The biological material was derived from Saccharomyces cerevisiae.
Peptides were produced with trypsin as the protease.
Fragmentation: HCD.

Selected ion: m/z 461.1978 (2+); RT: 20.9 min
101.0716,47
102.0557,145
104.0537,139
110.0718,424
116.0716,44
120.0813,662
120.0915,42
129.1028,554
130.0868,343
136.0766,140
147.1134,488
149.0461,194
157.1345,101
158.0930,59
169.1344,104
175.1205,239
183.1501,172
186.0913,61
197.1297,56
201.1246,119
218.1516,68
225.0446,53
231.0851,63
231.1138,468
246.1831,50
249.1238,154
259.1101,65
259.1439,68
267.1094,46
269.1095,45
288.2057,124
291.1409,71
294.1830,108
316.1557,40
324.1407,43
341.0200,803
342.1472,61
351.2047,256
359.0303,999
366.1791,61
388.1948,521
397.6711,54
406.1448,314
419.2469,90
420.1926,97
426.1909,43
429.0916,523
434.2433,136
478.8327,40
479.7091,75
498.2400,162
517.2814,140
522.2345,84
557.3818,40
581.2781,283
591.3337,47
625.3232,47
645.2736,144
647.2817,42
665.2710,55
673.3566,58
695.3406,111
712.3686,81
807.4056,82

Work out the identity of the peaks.
y1	147.1134
y2	294.1830
y3	351.2047
y4	498.2400
y5	645.2736
y1-H2O	129.1028
y1-NH3	130.0868
y4-CH4SO	434.2433
y5-CH4SO	581.2781
b2-H2O	259.1101
b3-H2O	406.1448
a1	102.0557
a2	249.1238
Imm-M	104.0537
Imm-F	120.0813

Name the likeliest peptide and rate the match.
EFM[+15.9949]M[+15.9949]GFK
Confidence in the match: secure, 99%

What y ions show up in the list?
y1, y2, y3, y4 and y5.

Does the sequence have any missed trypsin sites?
No, none.

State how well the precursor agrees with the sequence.
Taking 461.1959 as the calculated m/z, the error equals +4.2 ppm.

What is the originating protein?
Small ribosomal subunit protein bS21m (MRP21, P38175), residues 157 to 163.